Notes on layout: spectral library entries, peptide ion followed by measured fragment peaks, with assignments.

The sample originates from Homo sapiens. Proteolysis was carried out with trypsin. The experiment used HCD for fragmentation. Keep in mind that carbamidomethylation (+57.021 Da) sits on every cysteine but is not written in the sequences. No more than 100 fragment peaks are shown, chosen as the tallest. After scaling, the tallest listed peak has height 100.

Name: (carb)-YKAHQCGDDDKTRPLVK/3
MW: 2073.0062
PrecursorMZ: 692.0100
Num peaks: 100
147.113 21 y1
175.119 11
181.096 6
183.149 7
209.104 17
211.144 7
235.119 32
246.180 8 y2
266.124 6
290.148 6
292.166 13
318.143 9 b2-17
322.187 3
330.193 14
335.170 16 b2
337.161 8 internal-AHQ
348.199 3
389.180 6 b3-17
406.206 8 b3
421.283 22 y7^2+
456.319 9 y4
478.797 24 y8^2+
500.261 4
536.314 13 y9^2+
543.263 9 b4
556.938 7 y14^3+
557.277 8 y14^3+ iso1
575.278 5
580.625 10
580.956 13
610.284 5
612.417 6 y5
623.316 9 y16^3+
623.659 9
623.799 16
623.983 5
628.318 6
628.968 5
631.977 5
632.307 7
635.647 4
637.972 8
643.639 7
669.240 3
671.669 15
674.814 5
675.319 8
677.673 84
680.328 6
683.326 100
685.997 5 precursor-18^3+
686.333 43 precursor-17^3+
694.458 3
695.450 5 y6-18
702.347 13 y12^2+
713.464 26 y6
748.362 3
748.859 6
757.379 10 y13-18^2+
757.869 22 y13-17^2+
762.359 5
766.381 13 y13^2+
784.257 3
786.362 7
788.351 7
797.375 9
806.382 4
825.900 7 y14-18^2+
834.907 30 y14^2+
841.559 12 y7
852.908 5
861.417 7 y15-18^2+
861.926 15 y15-17^2+
870.427 61 y15^2+
871.918 12
893.424 9
906.403 6 b15-17^2+
915.413 6
929.455 5
934.455 5
942.955 16
949.425 6
951.443 5
951.956 7
956.437 6
956.592 7 y8
956.952 3
957.581 3
960.398 6
964.954 6
1036.461 28
1071.606 6 y9
1075.421 7
1149.544 24
1190.458 5
1243.667 5 y11
1246.607 12
1247.591 10
1403.686 9 y12
1404.672 6
Match confidence: high

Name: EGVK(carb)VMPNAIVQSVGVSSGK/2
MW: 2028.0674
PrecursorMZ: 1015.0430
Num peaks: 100
175.119 4
187.071 5 b2
204.134 4 y2
212.103 4 internal-PN
226.155 3
240.134 3
244.092 3
244.166 3
254.150 3
268.129 4 b3-18
271.176 6 internal-VK(carb)
283.140 7 internal-PNA
285.155 5
286.137 6 b3
291.166 6 y3
299.172 3 internal-NAI
303.166 5
311.171 3
328.199 4 internal-GVK(carb)
368.229 3
378.198 18 y4
396.224 10 internal-PNAI
402.219 3 internal-K(carb)VM
417.178 3
422.202 16
439.229 26 b4-18
440.214 12 b4-17
457.240 13 b4
476.249 3
477.266 3 y5
493.279 7
494.267 3
495.299 10
504.245 4
510.301 3
511.290 7
513.305 7
521.272 11
527.266 4
528.313 3 a5
534.289 23 y6
538.299 17 b5-18
539.285 13 b5-17
556.310 10 b5
571.250 5
594.324 3
603.311 4
605.321 3
623.349 5 y13^2+
626.332 7
633.356 7 y7
642.329 4
644.344 9
652.311 4
669.338 3 b6-18
670.326 10 b6-17
671.866 4 y14^2+
687.348 6 b6
720.387 17 y8
737.392 4 y15^2+
778.410 3 y16-17^2+
791.439 3
830.427 3 y9-18
831.420 6 y9-17
848.441 15 y9
851.455 3
933.451 3
940.509 5
947.512 23 y10
958.468 3
965.544 4
984.527 6
993.533 7
994.036 13
1004.499 3
1060.605 7 y11
1068.562 3
1076.531 4
1088.562 4
1131.646 7 y12
1177.566 12
1181.631 4 b11
1216.608 4
1231.615 3
1245.670 4 y13
1246.677 4 y13 iso1
1276.651 6
1277.636 5
1302.645 4
1316.613 3
1324.726 4 y14-18
1325.714 8 y14-17
1329.700 4
1342.731 100 y14
1456.752 3 y15-17
1473.773 39 y15
1562.762 6
1572.844 15 y16
1615.830 3
1779.858 3
Match confidence: fairly high

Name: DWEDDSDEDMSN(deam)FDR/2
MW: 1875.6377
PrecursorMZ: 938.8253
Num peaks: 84
102.055 17 Imm-E
109.984 4
114.037 3
119.005 4
120.081 27 Imm-F
127.782 3
129.066 5
129.102 15
130.065 14
132.081 19
141.066 5
143.045 27
147.113 13
147.841 3
158.093 3 y1-17
159.077 7
159.092 17 Imm-W
169.076 6
170.061 4
173.128 5
175.119 36 y1
185.055 5
185.092 7
187.071 15
187.086 22
189.088 4
199.071 6
199.109 5
201.123 5
213.087 8
214.086 14
217.081 4 internal-ED-28
217.133 22
227.066 4 internal-ED-18
227.102 16
242.150 5
245.077 5 internal-ED
245.128 7
256.108 7
273.120 4 y2-17
274.118 100 a2
275.207 8
284.087 6
284.102 26 b2-18
290.145 7 y2
302.097 9
302.113 53 b2
306.121 7
314.098 6
316.150 5
342.094 4 internal-EDD-18
346.176 5
360.101 4 internal-EDD
414.127 4
415.201 4
431.155 15 b3
437.214 95 y3
518.231 4
535.216 4 y4-17
544.152 5
552.240 31 y4
614.286 4
633.322 14
639.272 29 y5
647.948 4
717.223 4
746.626 4
770.312 32 y6
808.332 4
817.854 6
885.342 17 y7
975.473 4
996.375 4 y8-18
1014.382 18 y8
1129.410 17 y9
1148.526 14
1216.447 28 y10
1275.615 4
1331.464 22 y11
1428.488 4 y12-18
1446.499 27 y12
1558.539 4
1575.542 8 y13
1634.684 7
Match confidence: high